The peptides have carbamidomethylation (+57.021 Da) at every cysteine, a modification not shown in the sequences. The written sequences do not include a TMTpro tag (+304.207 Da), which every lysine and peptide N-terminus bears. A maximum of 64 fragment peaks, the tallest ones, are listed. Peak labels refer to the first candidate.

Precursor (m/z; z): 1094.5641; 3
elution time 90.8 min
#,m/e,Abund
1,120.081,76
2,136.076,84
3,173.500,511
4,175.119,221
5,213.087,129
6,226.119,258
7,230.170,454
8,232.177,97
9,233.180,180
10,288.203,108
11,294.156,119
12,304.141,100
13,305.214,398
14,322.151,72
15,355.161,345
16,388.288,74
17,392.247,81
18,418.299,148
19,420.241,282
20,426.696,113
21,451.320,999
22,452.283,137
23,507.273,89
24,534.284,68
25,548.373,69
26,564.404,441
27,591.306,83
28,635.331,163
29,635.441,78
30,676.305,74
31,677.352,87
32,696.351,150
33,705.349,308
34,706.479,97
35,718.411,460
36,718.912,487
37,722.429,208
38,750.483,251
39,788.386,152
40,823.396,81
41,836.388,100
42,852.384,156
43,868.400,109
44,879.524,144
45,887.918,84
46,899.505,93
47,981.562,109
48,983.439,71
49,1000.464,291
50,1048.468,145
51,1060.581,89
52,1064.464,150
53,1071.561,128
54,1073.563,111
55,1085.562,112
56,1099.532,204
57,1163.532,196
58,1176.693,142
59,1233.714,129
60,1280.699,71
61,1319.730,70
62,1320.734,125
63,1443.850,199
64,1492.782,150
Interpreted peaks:
int. PSH-H2O 304.141
intact tag 305.214
int. PSH 322.151
int. PQE 355.161
a1 392.247
b1 420.241
y1 451.320
b2 534.284
y2 564.404
b3 591.306
int. PSHPQE 676.305
a4 677.352
b4 705.349
y10(2+) 722.429
y3 750.483
b5-CH4SO 788.386
b5 852.384
y4 879.524
y13(2+) 899.505
b7-CH4SO 1000.464
b7 1064.464
b8-CH4SO 1099.532
b8 1163.532
y7 1176.693
y8 1233.714
y10 1443.850
Matches:
#1 DNGNM[Oxidation]PDVPSHPQEPLGPSLEWLK	50%
#2 DNGNM[Oxidation]PDVPSHPQEPLGPSLEWIK	50%
Observed mass: 3280.670 Da

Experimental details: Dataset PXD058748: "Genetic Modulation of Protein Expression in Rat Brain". Source species: Rattus norvegicus. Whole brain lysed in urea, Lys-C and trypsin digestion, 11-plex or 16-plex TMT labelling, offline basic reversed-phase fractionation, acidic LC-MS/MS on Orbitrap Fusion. Experimental condition: material: whole brain. The digestion used trypsin. The mass spectrometer used was Orbitrap Fusion, with HCD as the fragmentation method.